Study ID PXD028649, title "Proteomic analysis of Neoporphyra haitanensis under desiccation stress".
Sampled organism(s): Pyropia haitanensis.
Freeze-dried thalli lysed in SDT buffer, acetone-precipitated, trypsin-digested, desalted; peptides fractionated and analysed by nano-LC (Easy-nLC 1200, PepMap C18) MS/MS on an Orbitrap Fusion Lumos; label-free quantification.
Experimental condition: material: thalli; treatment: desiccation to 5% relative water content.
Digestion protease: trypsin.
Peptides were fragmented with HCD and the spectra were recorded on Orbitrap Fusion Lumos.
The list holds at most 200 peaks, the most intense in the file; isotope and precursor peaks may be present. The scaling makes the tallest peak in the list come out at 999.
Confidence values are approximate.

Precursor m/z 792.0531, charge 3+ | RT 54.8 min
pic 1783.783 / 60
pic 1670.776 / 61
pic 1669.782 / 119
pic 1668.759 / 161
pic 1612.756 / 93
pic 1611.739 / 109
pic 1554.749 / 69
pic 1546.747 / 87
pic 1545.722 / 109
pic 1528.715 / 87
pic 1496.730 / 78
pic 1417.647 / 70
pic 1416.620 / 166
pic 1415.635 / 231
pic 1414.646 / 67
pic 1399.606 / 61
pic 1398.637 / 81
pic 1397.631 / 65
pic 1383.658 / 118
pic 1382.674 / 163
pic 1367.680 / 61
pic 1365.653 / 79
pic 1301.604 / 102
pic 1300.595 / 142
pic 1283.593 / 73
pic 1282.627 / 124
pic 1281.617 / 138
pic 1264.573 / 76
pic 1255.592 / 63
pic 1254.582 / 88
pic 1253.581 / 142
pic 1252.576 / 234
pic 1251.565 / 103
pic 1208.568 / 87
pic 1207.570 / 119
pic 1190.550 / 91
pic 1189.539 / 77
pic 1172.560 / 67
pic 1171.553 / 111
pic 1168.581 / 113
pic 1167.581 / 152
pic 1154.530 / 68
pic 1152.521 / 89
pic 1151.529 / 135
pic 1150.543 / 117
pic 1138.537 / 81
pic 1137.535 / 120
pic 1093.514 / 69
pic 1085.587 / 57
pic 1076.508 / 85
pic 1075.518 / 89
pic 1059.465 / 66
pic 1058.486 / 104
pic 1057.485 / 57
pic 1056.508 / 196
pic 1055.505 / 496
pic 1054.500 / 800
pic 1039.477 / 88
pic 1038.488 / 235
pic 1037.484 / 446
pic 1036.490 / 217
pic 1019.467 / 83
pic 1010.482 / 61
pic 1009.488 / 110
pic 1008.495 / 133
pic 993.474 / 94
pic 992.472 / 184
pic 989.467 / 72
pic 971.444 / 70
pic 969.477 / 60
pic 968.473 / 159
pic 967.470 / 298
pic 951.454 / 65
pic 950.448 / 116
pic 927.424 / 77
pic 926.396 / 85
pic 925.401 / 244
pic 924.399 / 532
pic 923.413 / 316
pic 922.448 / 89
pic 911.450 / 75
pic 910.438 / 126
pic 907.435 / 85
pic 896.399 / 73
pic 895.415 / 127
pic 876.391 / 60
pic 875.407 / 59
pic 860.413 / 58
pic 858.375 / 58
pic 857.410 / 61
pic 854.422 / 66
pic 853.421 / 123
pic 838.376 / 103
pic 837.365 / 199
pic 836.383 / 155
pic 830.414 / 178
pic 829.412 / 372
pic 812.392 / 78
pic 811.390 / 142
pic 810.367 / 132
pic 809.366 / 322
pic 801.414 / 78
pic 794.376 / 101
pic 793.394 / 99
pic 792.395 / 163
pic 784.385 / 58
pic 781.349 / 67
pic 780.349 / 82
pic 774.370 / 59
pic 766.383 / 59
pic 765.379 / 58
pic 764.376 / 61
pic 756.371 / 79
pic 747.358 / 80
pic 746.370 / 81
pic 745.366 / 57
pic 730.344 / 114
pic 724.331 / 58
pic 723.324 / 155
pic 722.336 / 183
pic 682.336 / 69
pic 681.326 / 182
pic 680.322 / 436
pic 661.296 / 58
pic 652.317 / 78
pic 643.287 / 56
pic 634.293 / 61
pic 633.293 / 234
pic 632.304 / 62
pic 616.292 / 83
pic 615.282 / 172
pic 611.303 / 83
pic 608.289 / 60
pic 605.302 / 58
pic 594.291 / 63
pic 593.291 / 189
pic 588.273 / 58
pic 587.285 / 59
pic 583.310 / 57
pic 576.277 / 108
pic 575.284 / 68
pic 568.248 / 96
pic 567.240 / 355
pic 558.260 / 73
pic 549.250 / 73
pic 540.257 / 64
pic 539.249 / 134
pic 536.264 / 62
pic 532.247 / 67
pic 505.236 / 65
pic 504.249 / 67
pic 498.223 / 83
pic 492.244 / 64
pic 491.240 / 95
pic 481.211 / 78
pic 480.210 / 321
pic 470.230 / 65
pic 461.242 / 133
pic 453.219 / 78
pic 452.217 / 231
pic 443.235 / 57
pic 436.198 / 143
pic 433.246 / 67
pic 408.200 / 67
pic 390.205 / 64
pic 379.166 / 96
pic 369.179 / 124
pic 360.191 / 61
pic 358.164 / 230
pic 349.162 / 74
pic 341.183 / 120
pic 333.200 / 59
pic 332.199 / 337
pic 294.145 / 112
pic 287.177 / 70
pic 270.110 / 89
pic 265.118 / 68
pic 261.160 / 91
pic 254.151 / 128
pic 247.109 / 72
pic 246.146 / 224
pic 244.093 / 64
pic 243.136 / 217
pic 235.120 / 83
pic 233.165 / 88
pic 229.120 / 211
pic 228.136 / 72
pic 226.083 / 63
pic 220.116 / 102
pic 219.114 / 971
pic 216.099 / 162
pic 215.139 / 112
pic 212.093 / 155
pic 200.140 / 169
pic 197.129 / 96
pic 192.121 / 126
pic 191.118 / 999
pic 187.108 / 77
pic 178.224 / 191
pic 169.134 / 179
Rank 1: AFLEDGPVYTNISGGPHMIENL (99%)
Mass error: +2.7 ppm
Matched intensity: 50%
Backbone bonds with an ion: 16 of 21
Neutral mass: 2373.137 Da
Peak labels:
  169.134 int PV-28
  191.118 a2
  192.121 a2 iso1
  197.129 int PV
  215.139 int LE-28
  216.099 int TN
  219.114 b2
  220.116 b2 iso1
  226.083 int EN-18
  228.136 y2-18
  229.120 y2-17
  233.165 int FL-28
  235.120 int PH
  243.136 int LE
  244.093 int EN
  246.146 y2
  247.109 int YT-18
  254.151 int GPV
  261.160 int FL
  265.118 int YT
  270.110 int DGP
  332.199 b3
  333.200 b3 iso1
  349.162 int GGPH
  358.164 y3-17
  360.191 int PVY
  369.179 int DGPV
  390.205 int FLE
  433.246 a4
  443.235 b4-18
  461.242 b4
  492.244 int YTNI
  558.260 b5-18
  575.284 y11-18(2+)
  576.277 b5
  608.289 int PHMIE
  615.282 b6-18
  632.304 y12-18(2+)
  633.293 b6
  634.293 b6 iso1
  722.336 int PHMIEN
  730.344 b7
  756.371 y6
  764.376 y14-18(2+)
  801.414 a8
  811.390 b8-18
  812.392 b8-18 iso1
  829.412 b8
  830.414 b8 iso1
  836.383 y7-17
  853.421 y7
  854.422 y7 iso1
  910.438 y8
  950.448 y9-17
  951.454 y9-17 iso1
  967.470 y9
  968.473 y9 iso1
  969.477 y9 iso2
  992.472 b9
  993.474 b9 iso1
  1036.490 y10-18
  1037.484 y10-17
  1038.488 y10-17 iso1
  1054.500 y10
  1055.505 y10 iso1
  1056.508 y10 iso2
  1075.518 b10-18
  1093.514 b10
  1150.543 y11-17
  1167.581 y11
  1168.581 y11 iso1
  1189.539 b11-18
  1190.550 b11-17
  1207.570 b11
  1208.568 b11 iso1
  1281.617 y12
  1282.627 y12 iso1
  1365.653 y13-17
  1382.674 y13
  1528.715 y14-17
  1545.722 y14